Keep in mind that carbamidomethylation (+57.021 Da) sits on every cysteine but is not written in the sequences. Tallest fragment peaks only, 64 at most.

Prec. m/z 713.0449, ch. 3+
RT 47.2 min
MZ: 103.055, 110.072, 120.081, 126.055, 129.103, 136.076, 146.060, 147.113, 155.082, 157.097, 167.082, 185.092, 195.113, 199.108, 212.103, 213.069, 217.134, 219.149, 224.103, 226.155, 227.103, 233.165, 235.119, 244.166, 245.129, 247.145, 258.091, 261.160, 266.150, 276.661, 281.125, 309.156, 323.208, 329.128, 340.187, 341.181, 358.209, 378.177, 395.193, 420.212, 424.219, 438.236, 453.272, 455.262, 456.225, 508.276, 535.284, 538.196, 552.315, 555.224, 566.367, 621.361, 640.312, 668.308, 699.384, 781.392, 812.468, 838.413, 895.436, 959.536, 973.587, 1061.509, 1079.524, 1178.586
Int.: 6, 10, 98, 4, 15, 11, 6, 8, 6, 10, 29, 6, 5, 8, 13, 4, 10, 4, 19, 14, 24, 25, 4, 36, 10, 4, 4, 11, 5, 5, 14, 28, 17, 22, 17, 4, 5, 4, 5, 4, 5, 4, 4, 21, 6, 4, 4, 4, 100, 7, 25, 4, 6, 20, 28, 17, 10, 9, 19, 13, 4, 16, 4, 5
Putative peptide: CPAPELLGGPSVFIFPPNPK, 0.99
Chemical formula: C101H153N23O26S
Monoisotopic mass: 2136.1078 Da
Intensity explained: 84%
Precursor neutral mass: 2136.113 Da
Stretches of unproven order: C1-P2, P4-E5, P10-S11
Assigned peaks:
120.081  imm F
129.103  y1-H2O
147.113  y1
155.082  int(GP)
157.097  int(PS-CO)
167.082  int(PS-H2O)
185.092  int(PS)
195.113  int(PP)
199.108  int(PE-CO)
212.103  int(PN)
217.134  int(FP-CO)
219.149  int(VF-CO)
226.155  y2-H2O
227.103  int(PE)
233.165  int(FI-CO)
244.166  y2
245.129  int(FP)
247.145  int(VF)
258.091  b2
261.160  int(FI)
266.150  int(PAP)
276.661  y5++
309.156  int(PPN)
329.128  b3
340.187  int(PEL)
341.181  y3-NH3
358.209  y3
395.193  int(PAPE)
438.236  y4-NH3
453.272  int(PELL)
455.262  y4
456.225  int(FPPN)
508.276  int(PAPEL)
535.284  y5-NH3
552.315  y5
555.224  b5
621.361  int(PAPELL)
640.312  a6
668.308  b6
699.384  y6
781.392  b7
812.468  y7
838.413  b8
895.436  b9
959.536  y8
1061.509  b11-H2O
1079.524  b11
1178.586  b12

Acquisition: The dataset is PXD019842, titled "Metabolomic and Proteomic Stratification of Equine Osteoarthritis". Source species: Equus caballus. Sample conditions: material: synovial fluid; extract: native (no depletion). Protein digestion was performed with trypsin. Data acquired on Q Exactive.